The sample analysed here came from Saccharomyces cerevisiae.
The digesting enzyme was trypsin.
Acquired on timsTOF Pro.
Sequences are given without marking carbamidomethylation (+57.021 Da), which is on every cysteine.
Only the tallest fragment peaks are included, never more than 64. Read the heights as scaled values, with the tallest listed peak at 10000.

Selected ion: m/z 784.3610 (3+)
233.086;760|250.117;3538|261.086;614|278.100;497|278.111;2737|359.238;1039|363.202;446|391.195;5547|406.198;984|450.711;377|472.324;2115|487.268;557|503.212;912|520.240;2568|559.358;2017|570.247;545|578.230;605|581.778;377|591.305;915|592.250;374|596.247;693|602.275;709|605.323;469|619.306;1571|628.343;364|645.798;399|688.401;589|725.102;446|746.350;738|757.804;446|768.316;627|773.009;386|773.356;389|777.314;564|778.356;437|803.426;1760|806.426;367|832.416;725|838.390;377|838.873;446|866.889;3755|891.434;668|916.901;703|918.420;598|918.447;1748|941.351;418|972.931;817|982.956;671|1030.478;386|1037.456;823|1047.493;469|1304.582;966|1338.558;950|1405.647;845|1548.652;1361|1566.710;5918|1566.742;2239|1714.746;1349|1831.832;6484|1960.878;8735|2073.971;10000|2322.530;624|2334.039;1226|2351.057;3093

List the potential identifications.
1. NYLEVGRDNDQEDDESLAIR: 99%

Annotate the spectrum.
359.238 y3; 472.324 y4; 559.358 y5; 688.401 y6; 803.426 y7; 918.447 y8; 1047.493 y9; 645.798 y11++; 838.390 y14++; 866.889 y15++; 1831.832 y16; 1960.878 y17; 2073.971 y18; 746.350 y19+++; 278.111 b2; 391.195 b3; 520.240 b4; 619.306 b5; 832.416 b7; 1304.582 b11; 1548.652 b13; 1030.478 y9-NH3; 1714.746 y15-H2O; 261.086 b2-NH3; 503.212 b4-NH3; 602.275 b5-NH3; 250.117 a2; 363.202 a3; 778.356 parent-H2O+++; 2351.057 parent; 406.198 internal-YLE